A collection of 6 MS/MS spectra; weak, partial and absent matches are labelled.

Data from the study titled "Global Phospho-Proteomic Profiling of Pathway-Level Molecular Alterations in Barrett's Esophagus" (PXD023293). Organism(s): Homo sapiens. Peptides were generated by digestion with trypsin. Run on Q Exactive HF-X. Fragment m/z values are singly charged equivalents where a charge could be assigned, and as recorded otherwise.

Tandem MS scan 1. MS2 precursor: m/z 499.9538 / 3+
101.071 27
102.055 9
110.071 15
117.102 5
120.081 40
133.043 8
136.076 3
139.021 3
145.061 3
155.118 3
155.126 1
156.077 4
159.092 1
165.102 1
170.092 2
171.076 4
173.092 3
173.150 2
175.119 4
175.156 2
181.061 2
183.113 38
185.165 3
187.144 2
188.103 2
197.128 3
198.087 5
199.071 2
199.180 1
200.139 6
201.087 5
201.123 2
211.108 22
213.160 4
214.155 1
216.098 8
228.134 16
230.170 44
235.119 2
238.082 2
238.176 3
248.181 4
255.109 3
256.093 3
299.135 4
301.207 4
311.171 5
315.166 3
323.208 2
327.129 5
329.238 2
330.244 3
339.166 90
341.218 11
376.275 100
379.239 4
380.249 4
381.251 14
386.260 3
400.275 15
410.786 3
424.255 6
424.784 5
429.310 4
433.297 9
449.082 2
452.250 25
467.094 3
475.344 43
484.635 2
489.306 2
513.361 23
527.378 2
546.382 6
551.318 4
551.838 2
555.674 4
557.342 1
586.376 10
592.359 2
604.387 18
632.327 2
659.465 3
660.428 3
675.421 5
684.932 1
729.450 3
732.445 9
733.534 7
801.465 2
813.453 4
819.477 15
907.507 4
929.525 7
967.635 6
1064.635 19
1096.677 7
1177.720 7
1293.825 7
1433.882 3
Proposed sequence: unidentified

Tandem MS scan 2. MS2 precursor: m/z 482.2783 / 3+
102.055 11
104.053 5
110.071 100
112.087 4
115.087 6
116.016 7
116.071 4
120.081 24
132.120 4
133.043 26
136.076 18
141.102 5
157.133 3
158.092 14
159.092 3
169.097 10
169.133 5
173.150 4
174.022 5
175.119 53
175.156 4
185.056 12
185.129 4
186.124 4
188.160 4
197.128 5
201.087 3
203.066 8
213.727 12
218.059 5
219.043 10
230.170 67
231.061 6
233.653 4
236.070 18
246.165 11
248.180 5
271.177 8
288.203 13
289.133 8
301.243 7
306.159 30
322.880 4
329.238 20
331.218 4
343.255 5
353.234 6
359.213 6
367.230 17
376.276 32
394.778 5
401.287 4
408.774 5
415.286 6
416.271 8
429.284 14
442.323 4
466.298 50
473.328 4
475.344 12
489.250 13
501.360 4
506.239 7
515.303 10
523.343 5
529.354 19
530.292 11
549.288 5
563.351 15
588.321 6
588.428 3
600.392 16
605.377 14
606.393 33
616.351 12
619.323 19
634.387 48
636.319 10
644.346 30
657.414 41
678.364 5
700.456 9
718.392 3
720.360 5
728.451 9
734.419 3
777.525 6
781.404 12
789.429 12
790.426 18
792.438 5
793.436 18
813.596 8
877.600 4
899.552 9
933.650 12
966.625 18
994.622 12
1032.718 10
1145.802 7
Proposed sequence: unidentified

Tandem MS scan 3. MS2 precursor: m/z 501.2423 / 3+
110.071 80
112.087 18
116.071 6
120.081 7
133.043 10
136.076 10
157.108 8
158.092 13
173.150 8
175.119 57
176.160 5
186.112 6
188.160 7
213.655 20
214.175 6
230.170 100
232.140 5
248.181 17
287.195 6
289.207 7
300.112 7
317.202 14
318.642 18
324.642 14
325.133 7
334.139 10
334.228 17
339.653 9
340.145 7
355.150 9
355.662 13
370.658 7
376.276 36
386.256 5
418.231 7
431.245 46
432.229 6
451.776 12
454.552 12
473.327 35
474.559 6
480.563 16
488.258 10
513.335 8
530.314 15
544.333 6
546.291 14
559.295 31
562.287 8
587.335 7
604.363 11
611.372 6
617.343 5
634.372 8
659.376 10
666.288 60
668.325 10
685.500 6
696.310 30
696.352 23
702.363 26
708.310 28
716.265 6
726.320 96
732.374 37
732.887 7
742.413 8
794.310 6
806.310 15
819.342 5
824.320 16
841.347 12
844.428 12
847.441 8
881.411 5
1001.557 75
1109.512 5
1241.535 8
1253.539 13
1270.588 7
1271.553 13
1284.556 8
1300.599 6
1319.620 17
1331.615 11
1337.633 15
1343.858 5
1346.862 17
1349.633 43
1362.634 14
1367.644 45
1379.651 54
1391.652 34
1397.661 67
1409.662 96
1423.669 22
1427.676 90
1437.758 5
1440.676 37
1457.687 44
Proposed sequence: unassigned

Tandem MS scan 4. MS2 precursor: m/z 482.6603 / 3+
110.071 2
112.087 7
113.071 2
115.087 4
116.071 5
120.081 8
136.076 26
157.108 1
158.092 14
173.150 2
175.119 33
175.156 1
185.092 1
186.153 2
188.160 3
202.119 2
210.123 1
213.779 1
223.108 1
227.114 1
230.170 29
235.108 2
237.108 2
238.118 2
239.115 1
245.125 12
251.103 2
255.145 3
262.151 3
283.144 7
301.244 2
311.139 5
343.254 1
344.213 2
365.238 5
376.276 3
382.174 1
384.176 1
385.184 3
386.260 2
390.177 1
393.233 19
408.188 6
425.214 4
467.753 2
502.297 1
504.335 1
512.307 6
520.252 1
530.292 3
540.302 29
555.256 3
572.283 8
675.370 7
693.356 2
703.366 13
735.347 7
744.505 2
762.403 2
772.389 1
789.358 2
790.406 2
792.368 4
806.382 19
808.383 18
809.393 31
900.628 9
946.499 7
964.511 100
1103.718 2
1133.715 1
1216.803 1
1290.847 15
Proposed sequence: unknown

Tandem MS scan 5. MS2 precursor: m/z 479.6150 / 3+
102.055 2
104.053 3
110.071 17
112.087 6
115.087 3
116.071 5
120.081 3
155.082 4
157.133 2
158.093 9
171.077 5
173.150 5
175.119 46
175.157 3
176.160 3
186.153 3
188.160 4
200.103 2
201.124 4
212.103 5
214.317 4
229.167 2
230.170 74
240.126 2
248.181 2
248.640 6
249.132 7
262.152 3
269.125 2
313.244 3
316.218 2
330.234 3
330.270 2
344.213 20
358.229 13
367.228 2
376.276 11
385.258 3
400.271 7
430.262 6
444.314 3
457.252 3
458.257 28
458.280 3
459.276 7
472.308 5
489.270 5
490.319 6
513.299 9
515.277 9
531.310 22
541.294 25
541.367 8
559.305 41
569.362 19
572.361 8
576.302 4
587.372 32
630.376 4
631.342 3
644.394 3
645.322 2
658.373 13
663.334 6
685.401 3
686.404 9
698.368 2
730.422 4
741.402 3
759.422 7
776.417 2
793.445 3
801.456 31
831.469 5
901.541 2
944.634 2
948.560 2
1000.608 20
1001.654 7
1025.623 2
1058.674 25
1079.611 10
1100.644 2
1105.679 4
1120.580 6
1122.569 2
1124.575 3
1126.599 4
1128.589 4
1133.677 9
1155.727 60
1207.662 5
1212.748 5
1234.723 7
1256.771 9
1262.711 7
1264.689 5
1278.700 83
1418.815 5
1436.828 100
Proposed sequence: [TMT6plex]-QMSSLK[TMT6plex]ER
Est. probability: 0.90
Other possibilities: n/a
Theoretical neutral mass: 1435.8223 Da
Precursor error: +0.6 ppm
Bonds covered: 7 of 7
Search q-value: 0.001
Stretches of unproven order: none
Fragment matches:
imm(E) 102.055
imm(M) 104.053
imm(R-NH3) 112.087
y(1)-NH3 158.093
y(1) 175.119
intact tag 230.170
a(1) 330.234
b(1) 358.229
b(2) 489.270
b(3) 576.302
y(3)-NH3 644.394
b(4)-H2O 645.322
b(4) 663.334
b(5) 776.417
y(6) 948.560
y(7) 1079.611
a(6) 1105.679
b(6) 1133.677
a(7) 1234.723
b(7) 1262.711
precursor 1436.828

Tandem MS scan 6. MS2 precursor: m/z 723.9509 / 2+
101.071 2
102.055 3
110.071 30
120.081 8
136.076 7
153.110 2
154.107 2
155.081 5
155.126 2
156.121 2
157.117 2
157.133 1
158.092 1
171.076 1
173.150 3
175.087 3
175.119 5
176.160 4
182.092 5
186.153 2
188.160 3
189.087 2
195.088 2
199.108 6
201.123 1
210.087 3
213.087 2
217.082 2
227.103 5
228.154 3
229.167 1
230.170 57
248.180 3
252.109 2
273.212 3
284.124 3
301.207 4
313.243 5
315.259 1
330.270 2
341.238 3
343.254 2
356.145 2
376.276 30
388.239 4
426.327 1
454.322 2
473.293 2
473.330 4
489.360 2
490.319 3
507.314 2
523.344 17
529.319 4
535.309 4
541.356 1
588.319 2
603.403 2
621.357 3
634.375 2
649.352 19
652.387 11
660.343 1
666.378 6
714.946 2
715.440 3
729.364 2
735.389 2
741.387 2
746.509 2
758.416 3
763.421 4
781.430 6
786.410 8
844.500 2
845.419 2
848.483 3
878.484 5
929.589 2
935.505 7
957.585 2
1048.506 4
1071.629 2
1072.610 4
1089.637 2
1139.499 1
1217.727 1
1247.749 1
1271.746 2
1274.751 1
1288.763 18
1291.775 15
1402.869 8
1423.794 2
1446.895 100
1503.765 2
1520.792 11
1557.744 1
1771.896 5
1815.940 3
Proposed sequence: not identified